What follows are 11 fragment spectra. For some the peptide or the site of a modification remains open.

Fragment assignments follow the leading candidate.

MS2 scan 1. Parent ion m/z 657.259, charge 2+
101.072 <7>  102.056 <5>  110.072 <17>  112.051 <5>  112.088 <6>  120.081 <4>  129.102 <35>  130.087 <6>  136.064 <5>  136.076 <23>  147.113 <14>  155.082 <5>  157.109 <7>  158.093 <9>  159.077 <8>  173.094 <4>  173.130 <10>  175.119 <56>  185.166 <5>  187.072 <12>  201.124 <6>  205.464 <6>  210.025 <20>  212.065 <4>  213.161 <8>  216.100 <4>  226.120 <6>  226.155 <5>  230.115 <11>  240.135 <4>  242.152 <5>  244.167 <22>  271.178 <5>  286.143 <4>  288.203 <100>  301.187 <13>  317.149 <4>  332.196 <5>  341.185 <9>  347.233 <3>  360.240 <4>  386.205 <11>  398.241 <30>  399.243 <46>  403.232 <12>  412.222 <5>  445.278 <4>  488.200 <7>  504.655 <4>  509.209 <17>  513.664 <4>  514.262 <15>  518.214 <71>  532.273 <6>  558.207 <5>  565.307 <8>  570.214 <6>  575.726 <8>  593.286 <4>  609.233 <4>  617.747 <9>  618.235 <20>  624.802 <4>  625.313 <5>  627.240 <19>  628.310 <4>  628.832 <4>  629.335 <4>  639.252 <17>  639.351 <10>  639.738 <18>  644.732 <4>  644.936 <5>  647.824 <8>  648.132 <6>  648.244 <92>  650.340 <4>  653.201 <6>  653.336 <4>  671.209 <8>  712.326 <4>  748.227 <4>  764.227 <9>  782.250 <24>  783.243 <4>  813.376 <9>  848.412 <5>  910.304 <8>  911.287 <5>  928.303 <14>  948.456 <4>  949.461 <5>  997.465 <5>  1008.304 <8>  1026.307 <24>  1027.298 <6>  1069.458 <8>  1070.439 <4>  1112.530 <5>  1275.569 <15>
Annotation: 175.119: y1 +R; 288.203: y2 +L; 403.232: y3 +D; 532.273: y4 +E; 997.465: y8; 575.726: y9++ +D(+37.95); 653.201: b5; 782.250: b6 +E; 911.287: b7 +E; 1026.307: b8 +D; 513.664: b8++; 157.109: y1-H2O; 158.093: y1-NH3; 271.178: y2-NH3; 386.205: y3-NH3; 514.262: y4-H2O; 764.227: b6-H2O; 1008.304: b8-H2O; 504.655: b8-H2O++; 648.244: precursor-H2O++; 101.072: immonium Q; 102.056: immonium E; 110.072: immonium H; 112.088: immonium R-NH3; 136.076: immonium Y
Possible identities:
1. YDHQAEEDLR with a calcium ion in place of two protons (+37.947 Da) (unlocalised) - 0.90

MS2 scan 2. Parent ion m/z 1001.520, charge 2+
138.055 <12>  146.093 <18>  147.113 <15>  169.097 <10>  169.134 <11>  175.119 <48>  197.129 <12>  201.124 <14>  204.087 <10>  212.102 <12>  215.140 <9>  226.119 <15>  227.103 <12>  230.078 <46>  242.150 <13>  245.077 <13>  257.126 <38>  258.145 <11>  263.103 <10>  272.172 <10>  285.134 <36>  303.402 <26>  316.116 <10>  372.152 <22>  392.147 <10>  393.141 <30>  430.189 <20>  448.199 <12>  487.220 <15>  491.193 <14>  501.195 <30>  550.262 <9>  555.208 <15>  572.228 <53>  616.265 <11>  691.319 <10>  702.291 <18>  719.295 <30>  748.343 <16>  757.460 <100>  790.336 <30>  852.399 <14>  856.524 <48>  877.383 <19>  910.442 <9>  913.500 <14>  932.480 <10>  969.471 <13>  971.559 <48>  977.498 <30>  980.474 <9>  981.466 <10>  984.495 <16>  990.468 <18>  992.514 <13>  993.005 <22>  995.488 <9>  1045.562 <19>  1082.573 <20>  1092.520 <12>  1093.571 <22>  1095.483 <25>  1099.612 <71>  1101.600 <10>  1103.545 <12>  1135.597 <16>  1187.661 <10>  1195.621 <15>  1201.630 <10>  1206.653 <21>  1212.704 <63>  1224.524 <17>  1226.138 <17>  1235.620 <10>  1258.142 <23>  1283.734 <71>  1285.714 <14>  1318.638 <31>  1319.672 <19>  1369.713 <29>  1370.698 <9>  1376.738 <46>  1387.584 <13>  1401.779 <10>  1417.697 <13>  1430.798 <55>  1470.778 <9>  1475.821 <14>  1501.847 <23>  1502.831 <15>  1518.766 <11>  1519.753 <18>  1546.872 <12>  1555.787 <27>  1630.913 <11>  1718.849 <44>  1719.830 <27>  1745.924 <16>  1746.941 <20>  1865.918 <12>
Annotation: 175.119: y1 +R; 757.460: y7; 856.524: y8 +V; 971.559: y9 +D; 1099.612: y10 +Q; 1212.704: y11 +L; 1283.734: y12 +A; 1430.798: y13 +F; 1501.847: y14 +A; 1745.924: y16 +DE; 257.126: b2 +(+57.02)-AQ; 372.152: b3 +D; 501.195: b4 +E; 572.228: b5 +A; 719.295: b6 +F; 790.336: b7 +A; 1082.573: y10-NH3; 555.208: b5-NH3; 992.514: precursor-H2O++; 993.005: precursor-NH3++; 316.116: int(DEA); 1746.941: y16 isotope
Possible identities:
1. (+57.02)-AQDEAFALQDVPLSSVVR - 0.70

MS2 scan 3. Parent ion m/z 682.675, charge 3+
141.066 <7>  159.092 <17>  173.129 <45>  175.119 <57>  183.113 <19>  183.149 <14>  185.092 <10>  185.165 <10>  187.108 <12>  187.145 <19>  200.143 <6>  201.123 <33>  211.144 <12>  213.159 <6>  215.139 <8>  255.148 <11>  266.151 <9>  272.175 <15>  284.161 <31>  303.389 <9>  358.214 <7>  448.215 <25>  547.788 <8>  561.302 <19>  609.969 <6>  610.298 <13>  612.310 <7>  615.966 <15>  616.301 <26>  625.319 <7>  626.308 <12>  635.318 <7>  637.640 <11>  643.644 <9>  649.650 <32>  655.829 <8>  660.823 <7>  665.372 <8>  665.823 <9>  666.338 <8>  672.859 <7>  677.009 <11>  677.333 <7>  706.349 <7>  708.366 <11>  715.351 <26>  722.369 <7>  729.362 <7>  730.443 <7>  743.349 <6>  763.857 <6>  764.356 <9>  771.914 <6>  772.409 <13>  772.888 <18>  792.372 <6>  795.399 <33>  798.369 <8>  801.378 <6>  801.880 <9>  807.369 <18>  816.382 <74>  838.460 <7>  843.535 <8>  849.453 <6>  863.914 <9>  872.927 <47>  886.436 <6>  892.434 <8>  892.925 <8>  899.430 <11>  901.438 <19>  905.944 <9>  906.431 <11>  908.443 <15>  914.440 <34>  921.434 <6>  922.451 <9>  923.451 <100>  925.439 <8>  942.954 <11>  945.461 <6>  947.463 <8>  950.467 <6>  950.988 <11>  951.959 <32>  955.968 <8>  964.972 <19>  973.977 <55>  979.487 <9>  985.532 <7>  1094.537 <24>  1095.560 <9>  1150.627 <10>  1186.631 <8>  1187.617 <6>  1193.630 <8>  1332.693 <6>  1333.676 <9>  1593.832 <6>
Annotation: none made
Possible identities: unassigned

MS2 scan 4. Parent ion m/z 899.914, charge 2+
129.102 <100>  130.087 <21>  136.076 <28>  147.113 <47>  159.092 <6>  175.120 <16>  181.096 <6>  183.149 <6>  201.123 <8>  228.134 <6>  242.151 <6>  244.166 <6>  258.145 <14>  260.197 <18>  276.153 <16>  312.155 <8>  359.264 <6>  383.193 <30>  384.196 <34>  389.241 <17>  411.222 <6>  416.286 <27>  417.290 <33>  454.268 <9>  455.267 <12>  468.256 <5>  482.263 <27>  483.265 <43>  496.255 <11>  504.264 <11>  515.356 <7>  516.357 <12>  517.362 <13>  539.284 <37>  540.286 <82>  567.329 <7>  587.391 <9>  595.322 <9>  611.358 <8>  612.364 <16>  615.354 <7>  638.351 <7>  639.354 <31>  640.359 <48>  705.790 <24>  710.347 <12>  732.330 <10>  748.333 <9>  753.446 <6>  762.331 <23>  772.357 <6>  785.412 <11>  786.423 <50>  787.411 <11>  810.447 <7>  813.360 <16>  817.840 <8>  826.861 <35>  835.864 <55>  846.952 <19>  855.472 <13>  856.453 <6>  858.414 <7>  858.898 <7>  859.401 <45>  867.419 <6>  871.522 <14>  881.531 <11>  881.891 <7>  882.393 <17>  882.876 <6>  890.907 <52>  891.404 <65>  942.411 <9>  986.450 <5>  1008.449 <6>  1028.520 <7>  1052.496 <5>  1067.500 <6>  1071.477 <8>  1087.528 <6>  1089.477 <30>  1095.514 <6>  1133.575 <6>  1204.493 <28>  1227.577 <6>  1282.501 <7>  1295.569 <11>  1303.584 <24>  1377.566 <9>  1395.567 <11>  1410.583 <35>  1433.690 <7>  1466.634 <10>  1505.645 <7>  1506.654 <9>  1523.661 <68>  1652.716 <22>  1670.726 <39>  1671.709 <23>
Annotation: 147.113: y1 +K; 276.153: y2 +E; 389.241: y3 +L; 504.264: y4 +D; 942.411: y8; 1089.477: y9 +F; 1204.493: y10 +D; 1303.584: y11 +V; 1466.634: y12 +Y; 1670.726: y14 +FG; 835.864: y14++; 496.255: b4; 595.322: b5 +V; 710.347: b6 +D; 1008.449: b8 +FE(+21.98); 1295.569: b11 +SAE; 1410.583: b12 +D; 705.790: b12++; 1523.661: b13 +L; 762.331: b13++; 1652.716: b14 +E; 826.861: b14++; 129.102: y1-H2O; 130.087: y1-NH3; 258.145: y2-H2O; 1071.477: y9-H2O; 1505.645: b13-H2O; 1506.654: b13-NH3; 817.840: b14-H2O++; 567.329: a5; 890.907: precursor-H2O++; 891.404: precursor-NH3++; 136.076: immonium Y
Possible identities:
1. KFGYVDFESAEDLEK with a sodium ion in place of a proton (+21.982 Da) (unlocalised) - 0.90

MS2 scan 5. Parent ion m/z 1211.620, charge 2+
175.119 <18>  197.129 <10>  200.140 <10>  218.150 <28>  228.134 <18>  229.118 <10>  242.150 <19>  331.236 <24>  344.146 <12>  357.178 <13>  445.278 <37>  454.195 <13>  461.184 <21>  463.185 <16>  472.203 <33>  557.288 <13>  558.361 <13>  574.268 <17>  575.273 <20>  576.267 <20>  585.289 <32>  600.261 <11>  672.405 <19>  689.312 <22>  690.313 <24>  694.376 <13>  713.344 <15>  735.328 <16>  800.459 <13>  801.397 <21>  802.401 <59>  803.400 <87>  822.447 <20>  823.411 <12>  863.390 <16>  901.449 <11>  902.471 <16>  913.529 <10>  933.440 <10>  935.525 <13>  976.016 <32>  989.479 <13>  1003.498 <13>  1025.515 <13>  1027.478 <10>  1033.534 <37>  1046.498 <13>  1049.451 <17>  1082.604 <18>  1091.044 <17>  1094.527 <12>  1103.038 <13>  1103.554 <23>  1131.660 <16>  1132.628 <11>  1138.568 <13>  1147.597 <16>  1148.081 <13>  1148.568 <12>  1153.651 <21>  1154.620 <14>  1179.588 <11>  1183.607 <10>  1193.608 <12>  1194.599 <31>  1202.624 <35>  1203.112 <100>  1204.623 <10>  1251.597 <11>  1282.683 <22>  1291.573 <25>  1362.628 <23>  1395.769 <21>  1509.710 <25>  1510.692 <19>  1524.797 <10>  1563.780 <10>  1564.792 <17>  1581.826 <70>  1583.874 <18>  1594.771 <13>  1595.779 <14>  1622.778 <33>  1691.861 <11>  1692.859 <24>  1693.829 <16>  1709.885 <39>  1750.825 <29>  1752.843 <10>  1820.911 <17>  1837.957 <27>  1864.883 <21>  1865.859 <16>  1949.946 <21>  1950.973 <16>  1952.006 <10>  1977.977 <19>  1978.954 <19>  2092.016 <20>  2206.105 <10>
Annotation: 218.150: y2 +AK; 331.236: y3 +L; 445.278: y4 +N; 558.361: y5 +L; 672.405: y6 +N; 800.459: y7 +Q; 913.529: y8 +I; 1131.660: y10 +AF; 1282.683: y11 +E(+21.98); 1395.769: y12 +L; 1524.797: y13 +E; 1581.826: y14 +G; 1709.885: y15 +Q; 1837.957: y16 +Q; 976.016: y17++ +L; 1033.534: y18++ +D; 1091.044: y19++ +D; 1147.597: y20++ +I; 242.150: b3 +GAI; 357.178: b4 +D; 472.203: b5 +D; 585.289: b6 +L; 713.344: b7 +Q; 1027.478: b10 +QGE; 1291.573: b12 +LE(+21.98); 1362.628: b13 +A; 1509.710: b14 +F; 1622.778: b15 +I; 1750.825: b16 +Q; 1864.883: b17 +N; 1977.977: b18 +L; 2092.016: b19 +N; 200.140: y2-H2O; 1564.792: y14-NH3; 1691.861: y15-H2O; 1692.859: y15-NH3; 1820.911: y16-NH3; 1138.568: y20-H2O++; 454.195: b5-H2O; 1594.771: a15; 1202.624: precursor-H2O++; 1203.112: precursor-NH3++; 228.134: int(NL); 229.118: int(ID); 344.146: int(IDD); 1595.779: a15 isotope
Possible identities:
1. GAIDDLQQGELEAFIQNLNLAK with a sodium ion in place of a proton (+21.982 Da) (unlocalised) - 0.90

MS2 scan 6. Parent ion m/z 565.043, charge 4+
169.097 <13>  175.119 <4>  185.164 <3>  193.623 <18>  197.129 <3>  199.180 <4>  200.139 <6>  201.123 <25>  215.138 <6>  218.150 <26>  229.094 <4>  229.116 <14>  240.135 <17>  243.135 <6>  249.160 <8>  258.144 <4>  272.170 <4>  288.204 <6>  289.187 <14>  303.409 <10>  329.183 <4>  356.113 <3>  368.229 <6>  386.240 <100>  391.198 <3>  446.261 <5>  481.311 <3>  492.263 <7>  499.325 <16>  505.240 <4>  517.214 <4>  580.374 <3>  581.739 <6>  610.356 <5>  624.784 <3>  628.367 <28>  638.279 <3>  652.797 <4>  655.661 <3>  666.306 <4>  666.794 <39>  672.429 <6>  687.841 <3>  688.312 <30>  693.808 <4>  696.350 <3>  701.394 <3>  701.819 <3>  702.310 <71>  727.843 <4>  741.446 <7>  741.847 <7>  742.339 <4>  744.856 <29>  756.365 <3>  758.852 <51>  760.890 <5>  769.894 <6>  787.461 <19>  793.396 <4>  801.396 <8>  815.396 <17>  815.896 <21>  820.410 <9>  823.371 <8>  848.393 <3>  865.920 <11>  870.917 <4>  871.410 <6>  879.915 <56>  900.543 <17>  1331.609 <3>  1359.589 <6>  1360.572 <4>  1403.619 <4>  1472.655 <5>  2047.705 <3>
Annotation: 218.150: y2 +AK; 289.187: y3 +A; 386.240: y4 +P; 193.623: y4++; 499.325: y5 +I; 628.367: y6 +E; 741.446: y7 +L; 696.350: y13++; 769.894: y14++ +F; 820.410: y15++ +T; 391.198: b3 +LYN; 505.240: b4 +N; 1403.619: b12; 200.139: y2-H2O; 201.123: y2-NH3; 368.229: y4-H2O; 610.356: y6-H2O; 687.841: y13-NH3++; 760.890: y14-H2O++; 249.160: a2; 240.135: int(PAA); 329.183: int(NIT)
Possible identities:
1. LYNNITFEELGALLEIPAAK with a calcium ion in place of two protons (+37.947 Da); the site is not settled - 0.90

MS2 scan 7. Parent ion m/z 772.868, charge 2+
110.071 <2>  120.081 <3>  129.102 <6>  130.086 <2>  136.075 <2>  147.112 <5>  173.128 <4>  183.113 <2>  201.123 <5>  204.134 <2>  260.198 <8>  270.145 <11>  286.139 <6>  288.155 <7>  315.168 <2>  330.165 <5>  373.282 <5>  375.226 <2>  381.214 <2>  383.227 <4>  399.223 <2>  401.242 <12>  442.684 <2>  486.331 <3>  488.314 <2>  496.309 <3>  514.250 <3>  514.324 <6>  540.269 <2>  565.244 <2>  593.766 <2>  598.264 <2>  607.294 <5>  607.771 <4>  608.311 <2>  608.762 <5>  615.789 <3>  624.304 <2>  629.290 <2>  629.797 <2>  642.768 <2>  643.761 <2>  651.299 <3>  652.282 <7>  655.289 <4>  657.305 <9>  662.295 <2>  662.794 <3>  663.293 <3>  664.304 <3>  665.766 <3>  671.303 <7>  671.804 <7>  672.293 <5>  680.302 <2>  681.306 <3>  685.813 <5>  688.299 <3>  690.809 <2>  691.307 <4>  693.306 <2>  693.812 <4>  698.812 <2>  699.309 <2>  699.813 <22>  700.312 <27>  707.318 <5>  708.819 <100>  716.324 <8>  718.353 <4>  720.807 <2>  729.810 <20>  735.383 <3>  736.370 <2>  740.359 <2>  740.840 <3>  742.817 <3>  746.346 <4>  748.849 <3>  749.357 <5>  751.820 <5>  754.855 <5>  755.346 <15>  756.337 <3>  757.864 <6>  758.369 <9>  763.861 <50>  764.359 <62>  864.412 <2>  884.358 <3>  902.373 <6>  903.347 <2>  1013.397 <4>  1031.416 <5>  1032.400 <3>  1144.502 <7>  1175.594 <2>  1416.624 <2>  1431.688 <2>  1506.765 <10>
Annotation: 147.112: y1 +K; 204.134: y2 +G; 735.383: y6; 864.412: y7 +E; 1031.416: y8 +E(+37.95); 1144.502: y9 +L; 629.290: y10++ +L; 716.324: y12++ +SS; 201.123: b2 +IS; 288.155: b3 +S; 401.242: b4 +L; 514.324: b5 +L; 681.306: b6 +E(+37.95); 129.102: y1-H2O; 130.086: y1-NH3; 315.168: y3-NH3; 718.353: y6-NH3; 1013.397: y8-H2O; 664.304: y11-NH3++; 707.318: y12-H2O++; 183.113: b2-H2O; 270.145: b3-H2O; 383.227: b4-H2O; 496.309: b5-H2O; 663.293: b6-H2O; 173.128: a2; 486.331: a5; 763.861: precursor-H2O++; 764.359: precursor-NH3++; 120.081: immonium F; 629.797: y10++ isotope
Possible identities:
1. ISSLLEEQFQQGK and a calcium ion in place of two protons (+37.947 Da), position not fixed by the fragments - 0.90

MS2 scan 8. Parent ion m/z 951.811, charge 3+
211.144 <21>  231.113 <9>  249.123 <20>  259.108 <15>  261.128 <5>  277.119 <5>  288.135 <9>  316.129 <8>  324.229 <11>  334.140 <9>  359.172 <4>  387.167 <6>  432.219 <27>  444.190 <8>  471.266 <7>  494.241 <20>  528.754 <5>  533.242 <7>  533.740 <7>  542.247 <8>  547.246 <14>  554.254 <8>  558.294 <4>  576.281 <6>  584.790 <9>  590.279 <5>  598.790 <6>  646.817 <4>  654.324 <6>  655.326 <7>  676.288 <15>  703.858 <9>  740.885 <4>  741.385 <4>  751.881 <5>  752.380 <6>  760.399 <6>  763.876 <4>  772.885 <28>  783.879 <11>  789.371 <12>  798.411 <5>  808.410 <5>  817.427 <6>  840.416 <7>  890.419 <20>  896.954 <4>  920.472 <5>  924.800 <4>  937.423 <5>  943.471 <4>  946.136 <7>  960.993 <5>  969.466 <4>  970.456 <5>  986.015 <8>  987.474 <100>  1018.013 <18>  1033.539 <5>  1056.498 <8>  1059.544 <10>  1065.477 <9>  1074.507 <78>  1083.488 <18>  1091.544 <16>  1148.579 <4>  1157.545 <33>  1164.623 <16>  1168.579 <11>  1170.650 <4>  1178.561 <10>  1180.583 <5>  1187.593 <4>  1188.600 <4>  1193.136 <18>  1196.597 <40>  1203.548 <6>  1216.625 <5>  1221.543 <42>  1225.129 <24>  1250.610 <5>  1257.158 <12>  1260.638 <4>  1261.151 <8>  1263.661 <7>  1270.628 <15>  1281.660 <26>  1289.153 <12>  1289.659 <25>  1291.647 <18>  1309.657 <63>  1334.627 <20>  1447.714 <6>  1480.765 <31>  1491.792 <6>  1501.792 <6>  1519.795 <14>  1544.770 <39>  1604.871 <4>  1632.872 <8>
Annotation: none made
Possible identities: no peptide assigned

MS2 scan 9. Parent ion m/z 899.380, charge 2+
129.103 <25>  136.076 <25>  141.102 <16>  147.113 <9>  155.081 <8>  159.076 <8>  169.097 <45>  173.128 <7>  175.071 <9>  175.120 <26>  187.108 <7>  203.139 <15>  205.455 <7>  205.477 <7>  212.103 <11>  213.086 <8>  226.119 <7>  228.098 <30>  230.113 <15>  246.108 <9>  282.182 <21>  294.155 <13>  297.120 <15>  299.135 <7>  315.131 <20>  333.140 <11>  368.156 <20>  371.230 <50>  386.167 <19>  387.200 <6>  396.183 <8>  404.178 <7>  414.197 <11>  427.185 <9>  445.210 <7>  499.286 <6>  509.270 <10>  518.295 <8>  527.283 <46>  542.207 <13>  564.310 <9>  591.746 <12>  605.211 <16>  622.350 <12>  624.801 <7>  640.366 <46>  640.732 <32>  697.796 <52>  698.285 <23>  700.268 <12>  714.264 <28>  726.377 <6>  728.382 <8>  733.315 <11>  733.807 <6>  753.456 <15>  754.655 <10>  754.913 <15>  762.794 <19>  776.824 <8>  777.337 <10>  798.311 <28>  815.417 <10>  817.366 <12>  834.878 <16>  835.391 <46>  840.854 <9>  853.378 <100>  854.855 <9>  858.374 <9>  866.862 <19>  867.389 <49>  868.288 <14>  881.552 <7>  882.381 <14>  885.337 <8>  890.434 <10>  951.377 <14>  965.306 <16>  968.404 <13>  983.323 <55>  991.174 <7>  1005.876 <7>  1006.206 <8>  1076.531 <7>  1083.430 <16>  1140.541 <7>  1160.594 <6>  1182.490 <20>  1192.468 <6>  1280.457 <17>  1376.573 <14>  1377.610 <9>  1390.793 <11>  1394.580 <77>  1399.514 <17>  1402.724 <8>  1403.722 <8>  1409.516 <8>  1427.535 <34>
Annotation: 203.139: y2 +LA; 371.230: y4 +PA; 518.295: y5 +F; 968.404: y9; 1083.430: y10 +D; 1182.490: y11 +V; 1394.580: y13 +PD; 175.071: b2 +SS; 246.108: b3 +A; 333.140: b4 +S; 404.178: b5 +A; 983.323: b10; 1280.457: b13 +PEA; 1427.535: b14 +F; 1376.573: y13-H2O; 228.098: b3-H2O; 315.131: b4-H2O; 386.167: b5-H2O; 965.306: b10-H2O; 1409.516: b14-H2O; 212.103: int(ASA-H2O); 230.113: int(ASA); 282.182: int(PAL); 387.200: int(AFPA); 427.185: int(PDVD); 445.210: int(PEAF)
Possible identities:
1. SSASAPDVDDPEAFPALA with a calcium ion in place of two protons (+37.947 Da) (unlocalised) - 0.90

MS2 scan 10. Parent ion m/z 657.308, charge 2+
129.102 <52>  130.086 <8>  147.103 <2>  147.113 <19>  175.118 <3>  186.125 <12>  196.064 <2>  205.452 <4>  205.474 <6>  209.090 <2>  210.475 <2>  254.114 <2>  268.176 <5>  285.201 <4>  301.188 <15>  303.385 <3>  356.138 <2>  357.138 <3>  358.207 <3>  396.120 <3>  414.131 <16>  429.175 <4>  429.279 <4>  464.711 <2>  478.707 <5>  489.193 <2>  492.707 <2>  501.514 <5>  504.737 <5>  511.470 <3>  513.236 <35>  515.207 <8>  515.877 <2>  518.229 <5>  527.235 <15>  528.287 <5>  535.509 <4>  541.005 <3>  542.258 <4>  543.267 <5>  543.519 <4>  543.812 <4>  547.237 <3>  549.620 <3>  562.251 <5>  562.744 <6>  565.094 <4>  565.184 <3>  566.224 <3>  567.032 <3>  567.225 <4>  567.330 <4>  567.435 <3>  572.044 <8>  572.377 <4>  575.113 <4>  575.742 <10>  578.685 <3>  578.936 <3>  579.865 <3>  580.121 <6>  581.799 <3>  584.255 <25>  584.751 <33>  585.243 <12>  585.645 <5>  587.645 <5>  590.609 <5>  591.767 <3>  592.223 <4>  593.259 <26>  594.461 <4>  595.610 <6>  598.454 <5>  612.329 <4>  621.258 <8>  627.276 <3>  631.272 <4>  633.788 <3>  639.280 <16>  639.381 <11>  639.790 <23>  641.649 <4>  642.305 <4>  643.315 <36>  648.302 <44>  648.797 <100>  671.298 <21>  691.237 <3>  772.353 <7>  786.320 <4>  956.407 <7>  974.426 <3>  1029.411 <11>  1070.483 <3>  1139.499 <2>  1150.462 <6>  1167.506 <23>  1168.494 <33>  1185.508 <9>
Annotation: 147.113: y1 +K; 358.207: y3 +PN; 542.258: y5 +D(-18.01)S; 671.298: y6 +E; 786.320: y7 +D; 1029.411: y9 +NE; 515.207: y9++; 1185.508: y10 +R; 593.259: y10++; 285.201: b2 +KR; 528.287: b4 +NE; 643.315: b5 +D; 772.353: b6 +E; 956.407: b8 +D(-18.01)S; 478.707: b8++; 527.235: b9++ +P; 1167.506: b10 +N; 584.255: b10++; 129.102: y1-H2O; 130.086: y1-NH3; 1168.494: y10-NH3; 584.751: y10-NH3++; 268.176: b2-NH3; 518.229: b9-H2O++; 1150.462: b10-NH3; 575.742: b10-NH3++; 1139.499: a10; 648.302: precursor-H2O++; 648.797: precursor-NH3++
Possible identities:
1. KRNEDED(-18.01)SPNK - 0.60
2. KRNEDEDS(-18.01)PNK - 0.25
These differ only in where the modification sits.

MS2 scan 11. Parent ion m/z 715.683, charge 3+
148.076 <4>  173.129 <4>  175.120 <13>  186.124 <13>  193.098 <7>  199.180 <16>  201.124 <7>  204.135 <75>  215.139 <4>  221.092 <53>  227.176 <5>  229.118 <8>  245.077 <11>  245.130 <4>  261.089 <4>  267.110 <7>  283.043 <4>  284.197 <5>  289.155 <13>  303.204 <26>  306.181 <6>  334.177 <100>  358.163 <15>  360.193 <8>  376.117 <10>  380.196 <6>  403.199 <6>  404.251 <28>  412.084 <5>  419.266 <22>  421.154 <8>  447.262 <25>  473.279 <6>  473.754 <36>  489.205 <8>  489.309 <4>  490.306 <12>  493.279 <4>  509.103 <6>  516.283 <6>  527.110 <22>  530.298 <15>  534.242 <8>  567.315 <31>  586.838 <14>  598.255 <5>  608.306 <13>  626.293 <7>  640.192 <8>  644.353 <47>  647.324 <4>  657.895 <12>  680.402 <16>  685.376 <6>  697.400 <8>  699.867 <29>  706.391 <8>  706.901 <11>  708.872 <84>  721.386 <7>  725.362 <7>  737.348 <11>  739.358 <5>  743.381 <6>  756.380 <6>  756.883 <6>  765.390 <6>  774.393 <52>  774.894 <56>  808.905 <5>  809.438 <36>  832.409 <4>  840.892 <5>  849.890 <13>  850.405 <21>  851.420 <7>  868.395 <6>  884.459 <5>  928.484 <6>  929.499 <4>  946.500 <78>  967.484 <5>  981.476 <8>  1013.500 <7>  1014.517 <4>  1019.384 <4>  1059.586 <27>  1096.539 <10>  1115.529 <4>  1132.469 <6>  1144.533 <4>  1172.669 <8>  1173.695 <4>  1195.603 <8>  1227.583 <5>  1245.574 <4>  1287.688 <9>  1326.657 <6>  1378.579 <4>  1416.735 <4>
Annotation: 204.135: y2 +GK; 303.204: y3 +V; 404.251: y4 +T; 567.315: y5 +Y; 680.402: y6 +I; 809.438: y7 +E; 946.500: y8 +H; 473.754: y8++; 1059.586: y9 +I; 530.298: y9++; 1172.669: y10 +L; 586.838: y10++; 1287.688: y11 +D; 644.353: y11++; 1416.735: y12 +E; 708.872: y12++; 774.393: y13++ +M; 849.890: y14++ +C(+47.98); 221.092: b2 +YG; 334.177: b3 +I; 447.262: b4 +I; 598.255: b5 +C(+47.98); 186.124: y2-H2O; 928.484: y8-H2O; 699.867: y12-H2O++; 765.390: y13-H2O++; 840.892: y14-H2O++; 193.098: a2; 306.181: a3; 419.266: a4; 173.129: int(TV-CO); 199.180: int(II-CO); 201.124: int(TV); 227.176: int(II); 229.118: int(DL); 245.077: int(ED); 261.089: int(ME); 267.110: int(HE); 283.043: int(C(+47.98)M); 284.197: int(GII); 358.163: int(EDL); 376.117: int(MED); 380.196: int(IHE); 412.084: int(C(+47.98)ME); 489.205: int(MEDL); 493.279: int(LIHE); 527.110: int(C(+47.98)MED); 774.894: y13++ isotope
Possible identities:
1. YGIIC(+47.98)MEDLIHEIYTVGK - 0.90

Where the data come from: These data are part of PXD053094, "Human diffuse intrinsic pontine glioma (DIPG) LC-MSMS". The biological source of the sample is Homo sapiens. Experimental condition: material: anti-Flag immunoprecipitate from whole-cell lysate; extract: Flag affinity pull-down, SDS-PAGE gel bands. Proteolytic enzyme: trypsin. The mass spectrometer used was Q Exactive HF, with HCD as the fragmentation method.